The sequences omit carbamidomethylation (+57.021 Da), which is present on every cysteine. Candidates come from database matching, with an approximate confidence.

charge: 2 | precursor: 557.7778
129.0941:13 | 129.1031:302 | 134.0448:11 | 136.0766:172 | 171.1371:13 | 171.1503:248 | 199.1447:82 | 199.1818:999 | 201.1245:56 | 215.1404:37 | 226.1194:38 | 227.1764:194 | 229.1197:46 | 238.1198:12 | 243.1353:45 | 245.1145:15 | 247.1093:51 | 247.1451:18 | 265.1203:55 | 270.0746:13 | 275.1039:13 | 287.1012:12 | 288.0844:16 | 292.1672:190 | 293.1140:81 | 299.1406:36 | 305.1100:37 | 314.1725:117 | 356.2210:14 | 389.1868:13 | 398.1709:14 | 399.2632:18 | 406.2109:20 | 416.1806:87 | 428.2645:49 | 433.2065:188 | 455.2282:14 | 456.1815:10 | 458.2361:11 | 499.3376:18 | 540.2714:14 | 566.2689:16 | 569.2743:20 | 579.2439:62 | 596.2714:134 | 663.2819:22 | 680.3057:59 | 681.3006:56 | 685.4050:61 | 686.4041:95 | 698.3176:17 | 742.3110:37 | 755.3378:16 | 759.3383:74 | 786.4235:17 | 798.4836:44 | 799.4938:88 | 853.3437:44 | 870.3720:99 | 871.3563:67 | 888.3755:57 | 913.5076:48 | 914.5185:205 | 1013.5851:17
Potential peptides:
1. LIEYYKNGD, 99%
Modifications: none
Formula: C51H75N11O17
Calculated monoisotopic mass: 1113.5342 Da
Bonds covered: 6 of 8
Protein: Glucosamine-6-phosphate deaminase 1 (GNPDA1, P46926)
Residues whose order the peaks leave open: N7-G8
Fragment annotation: 134.0448 is y1, 305.1100 is y3, 433.2065 is y4, 596.2714 is y5, 759.3383 is y6, 888.3755 is y7, 227.1764 is b2, 356.2210 is b3, 287.1012 is y3-18, 288.0844 is y3-17, 416.1806 is y4-17, 579.2439 is y5-17, 742.3110 is y6-17, 870.3720 is y7-18, 871.3563 is y7-17, 199.1818 is a2, 215.1404 is IE-28 internal, 243.1353 is IE internal, 265.1203 is EY-28 internal, 275.1039 is EY-18 internal, 292.1672 is YK internal, 293.1140 is EY internal, 406.2109 is YKN internal, 455.2282 is YYK internal, 456.1815 is EYY internal, 569.2743 is YYKN internal, 136.0766 is immonium Y

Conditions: Origin (species): Homo sapiens. The spectra were recorded with HCD fragmentation.